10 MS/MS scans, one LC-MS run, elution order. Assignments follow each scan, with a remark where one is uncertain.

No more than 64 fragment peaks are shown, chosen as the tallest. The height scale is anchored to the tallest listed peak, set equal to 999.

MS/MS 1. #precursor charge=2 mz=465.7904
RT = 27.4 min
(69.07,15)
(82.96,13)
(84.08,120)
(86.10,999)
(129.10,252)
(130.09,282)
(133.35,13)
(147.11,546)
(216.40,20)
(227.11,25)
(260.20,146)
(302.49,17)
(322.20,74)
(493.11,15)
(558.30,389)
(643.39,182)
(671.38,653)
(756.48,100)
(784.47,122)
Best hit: SRLSNLIK
Confidence in the match: medium, 70%
Runners-up: another sequence or form [very low, 30%]
Ion assignments:
(69.07,15) n/a
(82.96,13) n/a
(84.08,120) imm. K-NH3
(86.10,999) imm. L/I
(129.10,252) y(1)-H2O
(130.09,282) y(1)-NH3
(133.35,13) n/a
(147.11,546) y(1)
(216.40,20) n/a
(227.11,25) b(2)-NH3
(260.20,146) y(2)
(302.49,17) n/a
(322.20,74) n/a
(493.11,15) n/a
(558.30,389) b(5)
(643.39,182) a(6)
(671.38,653) b(6)
(756.48,100) n/a
(784.47,122) b(7)

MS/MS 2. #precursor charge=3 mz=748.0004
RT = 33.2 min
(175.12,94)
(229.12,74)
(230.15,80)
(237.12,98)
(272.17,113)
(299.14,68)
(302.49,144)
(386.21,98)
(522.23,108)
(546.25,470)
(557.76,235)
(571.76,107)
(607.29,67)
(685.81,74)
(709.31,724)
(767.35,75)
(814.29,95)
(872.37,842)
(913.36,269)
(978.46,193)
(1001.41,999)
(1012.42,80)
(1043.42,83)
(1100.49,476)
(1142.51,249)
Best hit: TKEEYGHS(-h2o)EVVEYYC(cam)NPR
Confidence in the match: very low, 25%
Runners-up: TKE(-h2o)EYGHSEVVEYYC(cam)NPR [very low, 20%]; TKEE(-h2o)YGHSEVVEYYC(cam)NPR [very low, 20%]; TKEEYGHSE(-h2o)VVEYYC(cam)NPR [very low, 20%]; another sequence or form [very low, 15%]
Ion assignments for the leading candidate:
(175.12,94) y(1)
(229.12,74) int. EV
(230.15,80) b(2)
(237.12,98) n/a
(272.17,113) y(2)
(299.14,68) n/a
(302.49,144) n/a
(386.21,98) y(3)
(522.23,108) b(9)++
(546.25,470) y(4)
(557.76,235) n/a
(571.76,107) b(10)++
(607.29,67) n/a
(685.81,74) b(12)++
(709.31,724) y(5)
(767.35,75) b(13)++
(814.29,95) n/a
(872.37,842) y(6)
(913.36,269) n/a
(978.46,193) n/a
(1001.41,999) y(7)
(1012.42,80) n/a
(1043.42,83) b(9)
(1100.49,476) y(8)
(1142.51,249) b(10)

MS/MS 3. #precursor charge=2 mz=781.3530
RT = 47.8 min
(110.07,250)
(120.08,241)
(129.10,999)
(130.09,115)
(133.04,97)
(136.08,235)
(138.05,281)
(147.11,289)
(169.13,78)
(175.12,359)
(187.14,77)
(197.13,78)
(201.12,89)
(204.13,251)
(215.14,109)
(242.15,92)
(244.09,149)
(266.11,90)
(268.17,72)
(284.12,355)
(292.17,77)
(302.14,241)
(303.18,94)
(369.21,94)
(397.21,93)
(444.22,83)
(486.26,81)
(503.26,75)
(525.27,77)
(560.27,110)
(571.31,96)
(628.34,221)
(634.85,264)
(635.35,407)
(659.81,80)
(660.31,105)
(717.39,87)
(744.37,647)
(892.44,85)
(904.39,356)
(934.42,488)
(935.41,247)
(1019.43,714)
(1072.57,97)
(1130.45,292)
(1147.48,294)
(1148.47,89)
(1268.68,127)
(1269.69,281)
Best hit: EATLQDC(cam)PSGPW(ox)GK
Confidence in the match: medium, 65%
Runners-up: EATLQDC(cam)PSGP(ox)WGK [very low, 5%]; another sequence or form [very low, 30%]
Ion assignments for the leading candidate:
(110.07,250) n/a
(120.08,241) n/a
(129.10,999) y(1)-H2O
(130.09,115) y(1)-NH3
(133.04,97) imm. C(cam)
(136.08,235) n/a
(138.05,281) n/a
(147.11,289) y(1)
(169.13,78) n/a
(175.12,359) n/a
(187.14,77) n/a
(197.13,78) n/a
(201.12,89) n/a
(204.13,251) y(2)
(215.14,109) n/a
(242.15,92) n/a
(244.09,149) n/a
(266.11,90) n/a
(268.17,72) n/a
(284.12,355) b(3)-H2O
(292.17,77) n/a
(302.14,241) b(3)
(303.18,94) n/a
(369.21,94) n/a
(397.21,93) b(4)-H2O
(444.22,83) n/a
(486.26,81) n/a
(503.26,75) y(4)
(525.27,77) b(5)-H2O
(560.27,110) y(5)
(571.31,96) n/a
(628.34,221) n/a
(634.85,264) n/a
(635.35,407) n/a
(659.81,80) n/a
(660.31,105) n/a
(717.39,87) n/a
(744.37,647) y(7)
(892.44,85) n/a
(904.39,356) y(8)
(934.42,488) n/a
(935.41,247) n/a
(1019.43,714) y(9)
(1072.57,97) n/a
(1130.45,292) y(10)-NH3
(1147.48,294) y(10)
(1148.47,89) n/a
(1268.68,127) n/a
(1269.69,281) n/a

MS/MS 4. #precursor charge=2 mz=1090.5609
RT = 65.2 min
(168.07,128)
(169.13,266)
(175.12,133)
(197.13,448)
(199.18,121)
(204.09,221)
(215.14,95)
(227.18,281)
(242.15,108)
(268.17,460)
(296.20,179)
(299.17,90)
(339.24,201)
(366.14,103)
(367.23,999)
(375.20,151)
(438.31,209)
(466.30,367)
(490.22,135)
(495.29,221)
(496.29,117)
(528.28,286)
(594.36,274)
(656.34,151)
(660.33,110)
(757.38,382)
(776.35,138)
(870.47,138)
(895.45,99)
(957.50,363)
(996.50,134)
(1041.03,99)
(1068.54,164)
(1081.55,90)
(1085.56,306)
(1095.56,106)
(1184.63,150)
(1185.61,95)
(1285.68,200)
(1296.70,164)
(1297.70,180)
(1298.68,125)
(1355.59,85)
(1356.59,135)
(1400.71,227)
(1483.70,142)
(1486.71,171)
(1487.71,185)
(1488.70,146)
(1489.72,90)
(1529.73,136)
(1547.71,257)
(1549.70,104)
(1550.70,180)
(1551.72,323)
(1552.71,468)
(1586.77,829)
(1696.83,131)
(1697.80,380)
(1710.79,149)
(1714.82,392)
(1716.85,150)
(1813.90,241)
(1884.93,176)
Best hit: VPVAVQGEDTVQSLTQGD(-h2o)GVAK
Confidence in the match: fairly high, 85%
Runners-up: another sequence or form [very low, 15%]
Calculated monoisotopic mass: 2179.1121 Da | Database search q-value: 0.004 | Protein's organism: Homo sapiens
Ion assignments:
(168.07,128) n/a
(169.13,266) a(2)
(175.12,133) n/a
(197.13,448) b(2)
(199.18,121) n/a
(204.09,221) n/a
(215.14,95) int. LT
(227.18,281) n/a
(242.15,108) n/a
(268.17,460) int. PVA
(296.20,179) b(3)
(299.17,90) int. AVQ
(339.24,201) a(4)
(366.14,103) n/a
(367.23,999) b(4)
(375.20,151) n/a
(438.31,209) a(5)
(466.30,367) b(5)
(490.22,135) n/a
(495.29,221) int. PVAVQ
(496.29,117) n/a
(528.28,286) y(6)
(594.36,274) b(6)
(656.34,151) y(7)
(660.33,110) n/a
(757.38,382) y(8)
(776.35,138) n/a
(870.47,138) y(9)
(895.45,99) b(9)
(957.50,363) y(10)
(996.50,134) b(10)
(1041.03,99) y(21)++
(1068.54,164) y(11)-NH3
(1081.55,90) prec-H2O++
(1085.56,306) y(11)
(1095.56,106) b(11)
(1184.63,150) y(12)
(1185.61,95) n/a
(1285.68,200) y(13)
(1296.70,164) n/a
(1297.70,180) n/a
(1298.68,125) n/a
(1355.59,85) n/a
(1356.59,135) n/a
(1400.71,227) y(14)
(1483.70,142) n/a
(1486.71,171) n/a
(1487.71,185) n/a
(1488.70,146) n/a
(1489.72,90) n/a
(1529.73,136) y(15)
(1547.71,257) n/a
(1549.70,104) n/a
(1550.70,180) n/a
(1551.72,323) n/a
(1552.71,468) n/a
(1586.77,829) y(16)
(1696.83,131) y(17)-H2O
(1697.80,380) y(17)-NH3
(1710.79,149) n/a
(1714.82,392) y(17)
(1716.85,150) n/a
(1813.90,241) y(18)
(1884.93,176) y(19)

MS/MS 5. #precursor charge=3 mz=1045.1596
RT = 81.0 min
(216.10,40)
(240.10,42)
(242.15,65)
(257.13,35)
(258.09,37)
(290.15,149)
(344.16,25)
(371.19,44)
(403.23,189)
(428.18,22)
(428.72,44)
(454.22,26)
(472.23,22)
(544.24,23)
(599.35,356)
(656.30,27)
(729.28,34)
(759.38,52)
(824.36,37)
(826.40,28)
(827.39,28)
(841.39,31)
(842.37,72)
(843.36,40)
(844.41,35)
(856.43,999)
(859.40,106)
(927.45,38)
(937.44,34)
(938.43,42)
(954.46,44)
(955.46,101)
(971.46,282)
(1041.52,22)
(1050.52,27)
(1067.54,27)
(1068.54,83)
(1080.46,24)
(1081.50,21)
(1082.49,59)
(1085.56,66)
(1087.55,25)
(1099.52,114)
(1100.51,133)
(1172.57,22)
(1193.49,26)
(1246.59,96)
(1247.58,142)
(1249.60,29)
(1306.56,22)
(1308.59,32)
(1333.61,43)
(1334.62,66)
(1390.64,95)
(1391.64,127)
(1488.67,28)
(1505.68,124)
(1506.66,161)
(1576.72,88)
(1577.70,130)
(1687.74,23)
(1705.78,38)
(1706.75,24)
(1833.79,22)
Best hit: LQETSNWLLSQQQADGSFQDPC(cam)PVLDR via the M+1 peak
Confidence in the match: very low, 35%
Runners-up: LQETSNWLLSQQ(deam)QADGSFQDPC(cam)PVLDR [very low, 25%]; LQETSNWLLSQQQ(deam)ADGSFQDPC(cam)PVLDR [very low, 15%]; LQETSNWLLSQ(deam)QQADGSFQDPC(cam)PVLDR [very low, 10%]; another sequence or form [very low, 15%]
Protein's organism: Homo sapiens
Ion assignments for the leading candidate:
(216.10,40) int. SQ
(240.10,42) n/a
(242.15,65) b(2)
(257.13,35) int. QQ
(258.09,37) int. PC(cam)
(290.15,149) y(2)
(344.16,25) int. SQQ
(371.19,44) b(3)
(403.23,189) y(3)
(428.18,22) n/a
(428.72,44) y(7)++
(454.22,26) n/a
(472.23,22) n/a
(544.24,23) n/a
(599.35,356) y(5)
(656.30,27) n/a
(729.28,34) n/a
(759.38,52) y(6)
(824.36,37) n/a
(826.40,28) n/a
(827.39,28) n/a
(841.39,31) n/a
(842.37,72) b(7)-NH3
(843.36,40) n/a
(844.41,35) n/a
(856.43,999) y(7)
(859.40,106) b(7)
(927.45,38) n/a
(937.44,34) n/a
(938.43,42) n/a
(954.46,44) b(8)-H2O
(955.46,101) b(8)-NH3
(971.46,282) y(8)
(1041.52,22) n/a
(1050.52,27) n/a
(1067.54,27) b(9)-H2O
(1068.54,83) b(9)-NH3
(1080.46,24) n/a
(1081.50,21) n/a
(1082.49,59) y(9)-NH3
(1085.56,66) b(9)
(1087.55,25) n/a
(1099.52,114) y(9)
(1100.51,133) y(9) 13C
(1172.57,22) n/a
(1193.49,26) n/a
(1246.59,96) y(10)
(1247.58,142) y(10) 13C
(1249.60,29) n/a
(1306.56,22) n/a
(1308.59,32) n/a
(1333.61,43) y(11)
(1334.62,66) y(11) 13C
(1390.64,95) y(12)
(1391.64,127) y(12) 13C
(1488.67,28) n/a
(1505.68,124) y(13)
(1506.66,161) n/a
(1576.72,88) y(14)
(1577.70,130) n/a
(1687.74,23) y(15)-NH3
(1705.78,38) n/a
(1706.75,24) n/a
(1833.79,22) n/a

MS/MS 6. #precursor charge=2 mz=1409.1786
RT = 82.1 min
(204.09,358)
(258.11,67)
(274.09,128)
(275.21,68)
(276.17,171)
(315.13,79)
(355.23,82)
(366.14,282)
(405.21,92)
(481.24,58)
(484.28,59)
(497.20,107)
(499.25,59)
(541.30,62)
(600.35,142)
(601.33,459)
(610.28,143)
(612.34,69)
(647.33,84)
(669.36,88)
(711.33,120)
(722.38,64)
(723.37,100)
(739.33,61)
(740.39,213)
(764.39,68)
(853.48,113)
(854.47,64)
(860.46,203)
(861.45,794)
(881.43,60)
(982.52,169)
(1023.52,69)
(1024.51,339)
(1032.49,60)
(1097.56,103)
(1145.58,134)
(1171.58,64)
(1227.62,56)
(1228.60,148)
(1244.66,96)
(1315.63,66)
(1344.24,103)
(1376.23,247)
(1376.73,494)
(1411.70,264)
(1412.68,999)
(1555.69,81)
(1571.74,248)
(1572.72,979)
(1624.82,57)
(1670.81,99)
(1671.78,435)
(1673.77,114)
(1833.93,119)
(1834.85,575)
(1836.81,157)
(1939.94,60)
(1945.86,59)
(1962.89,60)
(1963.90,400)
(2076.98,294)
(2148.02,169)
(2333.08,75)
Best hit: LLQEGQALEYVC(cam)PSGFYPYPVQ(deam)TR via the M+1 peak
Confidence in the match: fairly high, 90%
Runners-up: -
Calculated monoisotopic mass: 2815.3527 Da | Protein's organism: Homo sapiens
Ion assignments:
(204.09,358) n/a
(258.11,67) int. QE
(274.09,128) n/a
(275.21,68) n/a
(276.17,171) y(2)
(315.13,79) int. QEG
(355.23,82) b(3)
(366.14,282) n/a
(405.21,92) y(3)
(481.24,58) n/a
(484.28,59) b(4)
(497.20,107) n/a
(499.25,59) n/a
(541.30,62) b(5)
(600.35,142) n/a
(601.33,459) y(5)
(610.28,143) n/a
(612.34,69) n/a
(647.33,84) n/a
(669.36,88) b(6)
(711.33,120) n/a
(722.38,64) b(7)-H2O
(723.37,100) b(7)-NH3
(739.33,61) n/a
(740.39,213) b(7)
(764.39,68) y(6)
(853.48,113) b(8)
(854.47,64) n/a
(860.46,203) n/a
(861.45,794) y(7)
(881.43,60) n/a
(982.52,169) b(9)
(1023.52,69) n/a
(1024.51,339) y(8)
(1032.49,60) n/a
(1097.56,103) n/a
(1145.58,134) b(10)
(1171.58,64) y(9)
(1227.62,56) b(11)-NH3
(1228.60,148) y(10)
(1244.66,96) b(11)
(1315.63,66) y(11)
(1344.24,103) n/a
(1376.23,247) n/a
(1376.73,494) n/a
(1411.70,264) n/a
(1412.68,999) y(12)
(1555.69,81) y(13)-NH3
(1571.74,248) b(14)-NH3
(1572.72,979) y(13)
(1624.82,57) n/a
(1670.81,99) n/a
(1671.78,435) y(14)
(1673.77,114) n/a
(1833.93,119) n/a
(1834.85,575) y(15)
(1836.81,157) n/a
(1939.94,60) n/a
(1945.86,59) y(16)-H2O
(1962.89,60) n/a
(1963.90,400) y(16)
(2076.98,294) y(17)
(2148.02,169) y(18)
(2333.08,75) y(20)

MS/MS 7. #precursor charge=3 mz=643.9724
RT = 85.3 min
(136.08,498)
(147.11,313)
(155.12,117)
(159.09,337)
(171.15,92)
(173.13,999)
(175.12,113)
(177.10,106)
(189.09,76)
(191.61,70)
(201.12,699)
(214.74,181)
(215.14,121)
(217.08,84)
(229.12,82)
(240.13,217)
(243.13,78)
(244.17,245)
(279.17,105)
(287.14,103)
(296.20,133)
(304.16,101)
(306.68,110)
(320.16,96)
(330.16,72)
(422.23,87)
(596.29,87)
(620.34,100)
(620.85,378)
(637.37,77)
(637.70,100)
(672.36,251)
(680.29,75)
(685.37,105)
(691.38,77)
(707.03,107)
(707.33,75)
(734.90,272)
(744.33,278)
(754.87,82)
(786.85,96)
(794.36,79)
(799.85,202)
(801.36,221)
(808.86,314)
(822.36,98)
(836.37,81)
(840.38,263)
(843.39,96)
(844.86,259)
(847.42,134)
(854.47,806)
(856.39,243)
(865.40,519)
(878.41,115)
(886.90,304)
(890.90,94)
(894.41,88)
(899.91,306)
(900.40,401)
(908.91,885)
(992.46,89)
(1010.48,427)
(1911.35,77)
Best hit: LSLESLTSYFSIESSTK and a calcium ion in place of two protons (+37.947 Da), position not fixed by the fragments
Confidence in the match: very low, 30%
Runners-up: another sequence or form [medium, 70%]
Ion assignments:
(136.08,498) imm. Y
(147.11,313) y(1)
(155.12,117) n/a
(159.09,337) n/a
(171.15,92) n/a
(173.13,999) a(2)
(175.12,113) n/a
(177.10,106) n/a
(189.09,76) int. TS
(191.61,70) n/a
(201.12,699) b(2)
(214.74,181) n/a
(215.14,121) int. LT
(217.08,84) int. ES
(229.12,82) n/a
(240.13,217) n/a
(243.13,78) int. LE
(244.17,245) n/a
(279.17,105) n/a
(287.14,103) n/a
(296.20,133) b(3)-H2O
(304.16,101) n/a
(306.68,110) n/a
(320.16,96) n/a
(330.16,72) int. SLE
(422.23,87) y(4)
(596.29,87) n/a
(620.34,100) n/a
(620.85,378) n/a
(637.37,77) n/a
(637.70,100) n/a
(672.36,251) n/a
(680.29,75) n/a
(685.37,105) n/a
(691.38,77) n/a
(707.03,107) n/a
(707.33,75) n/a
(734.90,272) n/a
(744.33,278) y(13)++
(754.87,82) n/a
(786.85,96) n/a
(794.36,79) n/a
(799.85,202) y(14)-H2O++
(801.36,221) n/a
(808.86,314) y(14)++
(822.36,98) n/a
(836.37,81) n/a
(840.38,263) n/a
(843.39,96) n/a
(844.86,259) n/a
(847.42,134) n/a
(854.47,806) n/a
(856.39,243) y(15)-H2O++
(865.40,519) y(15)++
(878.41,115) n/a
(886.90,304) n/a
(890.90,94) n/a
(894.41,88) n/a
(899.91,306) y(16)-H2O++
(900.40,401) y(16)-NH3++
(908.91,885) y(16)++
(992.46,89) n/a
(1010.48,427) n/a
(1911.35,77) n/a

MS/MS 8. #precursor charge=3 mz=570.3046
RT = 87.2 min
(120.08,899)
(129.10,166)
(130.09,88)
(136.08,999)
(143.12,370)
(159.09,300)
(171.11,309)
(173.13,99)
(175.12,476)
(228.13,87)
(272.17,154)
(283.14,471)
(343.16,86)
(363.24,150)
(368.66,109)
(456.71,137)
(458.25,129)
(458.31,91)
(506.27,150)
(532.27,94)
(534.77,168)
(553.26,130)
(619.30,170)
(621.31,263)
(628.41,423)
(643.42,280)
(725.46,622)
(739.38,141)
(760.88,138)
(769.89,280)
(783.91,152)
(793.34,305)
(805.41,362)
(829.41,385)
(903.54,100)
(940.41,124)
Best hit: VAGLLEDTFPGLLGLR with a potassium ion in place of a proton (+37.956 Da) (unlocalised)
Confidence in the match: fairly high, 90%
Runners-up: -
Protein's organism: Homo sapiens
Ion assignments:
(120.08,899) imm. F
(129.10,166) n/a
(130.09,88) n/a
(136.08,999) n/a
(143.12,370) a(2)
(159.09,300) n/a
(171.11,309) b(2)
(173.13,99) n/a
(175.12,476) y(1)
(228.13,87) b(3)
(272.17,154) n/a
(283.14,471) n/a
(343.16,86) n/a
(363.24,150) y(7)++
(368.66,109) n/a
(456.71,137) n/a
(458.25,129) n/a
(458.31,91) y(4)
(506.27,150) n/a
(532.27,94) n/a
(534.77,168) n/a
(553.26,130) n/a
(619.30,170) y(11)-H2O++
(621.31,263) n/a
(628.41,423) y(6)
(643.42,280) n/a
(725.46,622) y(7)
(739.38,141) n/a
(760.88,138) y(14)-H2O++
(769.89,280) y(14)++
(783.91,152) n/a
(793.34,305) n/a
(805.41,362) y(15)++
(829.41,385) n/a
(903.54,100) n/a
(940.41,124) n/a

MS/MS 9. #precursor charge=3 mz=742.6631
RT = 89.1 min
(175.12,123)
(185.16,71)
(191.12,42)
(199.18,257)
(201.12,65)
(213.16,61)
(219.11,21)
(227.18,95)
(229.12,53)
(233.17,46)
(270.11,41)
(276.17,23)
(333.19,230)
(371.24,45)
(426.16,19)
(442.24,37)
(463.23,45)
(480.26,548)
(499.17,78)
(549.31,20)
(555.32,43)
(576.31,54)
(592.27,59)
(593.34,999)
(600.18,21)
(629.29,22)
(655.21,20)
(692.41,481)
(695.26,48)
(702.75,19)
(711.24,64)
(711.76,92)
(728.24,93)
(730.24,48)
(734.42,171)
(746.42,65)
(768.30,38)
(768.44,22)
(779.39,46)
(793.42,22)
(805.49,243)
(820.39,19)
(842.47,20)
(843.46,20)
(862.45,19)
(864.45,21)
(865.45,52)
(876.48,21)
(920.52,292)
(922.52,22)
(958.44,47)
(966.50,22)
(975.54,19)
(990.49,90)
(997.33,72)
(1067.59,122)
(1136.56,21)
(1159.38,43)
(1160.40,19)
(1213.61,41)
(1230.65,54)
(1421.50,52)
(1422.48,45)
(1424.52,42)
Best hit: ILGDM(ox)QPGDYFDLVLFGTR with an iron(III) ion in place of three protons (+52.911 Da) (unlocalised)
Confidence in the match: low, 55%
Runners-up: ILGDMQP(ox)GDYFDLVLFGTR plus an iron(III) ion in place of three protons (+52.911 Da), site not determined [very low, 35%]
Protein's organism: Homo sapiens
Ion assignments for the leading candidate:
(175.12,123) y(1)
(185.16,71) int. LV-CO
(191.12,42) n/a
(199.18,257) a(2)
(201.12,65) int. DL-CO
(213.16,61) int. LV
(219.11,21) n/a
(227.18,95) b(2)
(229.12,53) int. DL
(233.17,46) n/a
(270.11,41) n/a
(276.17,23) y(2)
(333.19,230) y(3)
(371.24,45) n/a
(426.16,19) int. YFD
(442.24,37) n/a
(463.23,45) y(4)-NH3
(480.26,548) y(4)
(499.17,78) n/a
(549.31,20) n/a
(555.32,43) n/a
(576.31,54) y(5)-NH3
(592.27,59) n/a
(593.34,999) y(5)
(600.18,21) n/a
(629.29,22) n/a
(655.21,20) n/a
(692.41,481) y(6)
(695.26,48) n/a
(702.75,19) n/a
(711.24,64) n/a
(711.76,92) n/a
(728.24,93) n/a
(730.24,48) n/a
(734.42,171) n/a
(746.42,65) n/a
(768.30,38) n/a
(768.44,22) n/a
(779.39,46) n/a
(793.42,22) n/a
(805.49,243) y(7)
(820.39,19) n/a
(842.47,20) n/a
(843.46,20) n/a
(862.45,19) n/a
(864.45,21) n/a
(865.45,52) n/a
(876.48,21) n/a
(920.52,292) y(8)
(922.52,22) n/a
(958.44,47) n/a
(966.50,22) n/a
(975.54,19) n/a
(990.49,90) n/a
(997.33,72) n/a
(1067.59,122) y(9)
(1136.56,21) n/a
(1159.38,43) b(10)
(1160.40,19) n/a
(1213.61,41) n/a
(1230.65,54) y(10)
(1421.50,52) b(12)
(1422.48,45) n/a
(1424.52,42) n/a

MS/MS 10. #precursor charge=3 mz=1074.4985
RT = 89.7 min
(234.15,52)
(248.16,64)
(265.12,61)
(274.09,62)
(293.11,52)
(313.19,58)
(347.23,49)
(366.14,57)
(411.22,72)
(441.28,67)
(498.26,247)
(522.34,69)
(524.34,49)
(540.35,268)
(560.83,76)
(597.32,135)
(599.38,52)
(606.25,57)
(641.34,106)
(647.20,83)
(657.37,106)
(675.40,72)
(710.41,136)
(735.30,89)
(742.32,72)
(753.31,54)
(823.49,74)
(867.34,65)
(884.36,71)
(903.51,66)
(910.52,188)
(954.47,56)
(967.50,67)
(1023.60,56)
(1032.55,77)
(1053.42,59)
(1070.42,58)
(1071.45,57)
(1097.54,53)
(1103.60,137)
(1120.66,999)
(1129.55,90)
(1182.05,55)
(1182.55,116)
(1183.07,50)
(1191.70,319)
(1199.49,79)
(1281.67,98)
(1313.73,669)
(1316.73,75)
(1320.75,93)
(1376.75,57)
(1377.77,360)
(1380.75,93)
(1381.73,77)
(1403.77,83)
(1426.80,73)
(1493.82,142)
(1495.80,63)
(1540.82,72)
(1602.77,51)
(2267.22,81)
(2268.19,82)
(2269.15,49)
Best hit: EYANQFM(ox)WEYSTNYGQ(deam)APLSLLVSYTK via the M+1 peak
Confidence in the match: fairly high, 90%
Runners-up: -
Calculated monoisotopic mass: 3219.4747 Da | Protein's organism: Homo sapiens
Ion assignments:
(234.15,52) n/a
(248.16,64) y(2)
(265.12,61) a(2)
(274.09,62) n/a
(293.11,52) b(2)
(313.19,58) n/a
(347.23,49) n/a
(366.14,57) n/a
(411.22,72) y(3)
(441.28,67) n/a
(498.26,247) y(4)
(522.34,69) n/a
(524.34,49) int. PLSLL
(540.35,268) n/a
(560.83,76) y(10)++
(597.32,135) y(5)
(599.38,52) n/a
(606.25,57) b(5)
(641.34,106) n/a
(647.20,83) n/a
(657.37,106) n/a
(675.40,72) n/a
(710.41,136) y(6)
(735.30,89) b(6)-H2O
(742.32,72) n/a
(753.31,54) b(6)
(823.49,74) y(7)
(867.34,65) n/a
(884.36,71) n/a
(903.51,66) n/a
(910.52,188) y(8)
(954.47,56) n/a
(967.50,67) n/a
(1023.60,56) y(9)
(1032.55,77) n/a
(1053.42,59) n/a
(1070.42,58) n/a
(1071.45,57) n/a
(1097.54,53) n/a
(1103.60,137) n/a
(1120.66,999) y(10)
(1129.55,90) n/a
(1182.05,55) n/a
(1182.55,116) n/a
(1183.07,50) n/a
(1191.70,319) y(11)
(1199.49,79) n/a
(1281.67,98) n/a
(1313.73,669) n/a
(1316.73,75) n/a
(1320.75,93) y(12)
(1376.75,57) n/a
(1377.77,360) y(13)
(1380.75,93) n/a
(1381.73,77) n/a
(1403.77,83) n/a
(1426.80,73) n/a
(1493.82,142) n/a
(1495.80,63) n/a
(1540.82,72) y(14)
(1602.77,51) n/a
(2267.22,81) n/a
(2268.19,82) n/a
(2269.15,49) n/a

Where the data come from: The specimen is from Homo sapiens. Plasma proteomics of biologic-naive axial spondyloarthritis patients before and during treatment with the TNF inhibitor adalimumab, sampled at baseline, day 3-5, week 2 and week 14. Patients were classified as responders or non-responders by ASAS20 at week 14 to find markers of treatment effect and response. Cleavage enzyme: trypsin. The peptides were measured on Q Exactive HF.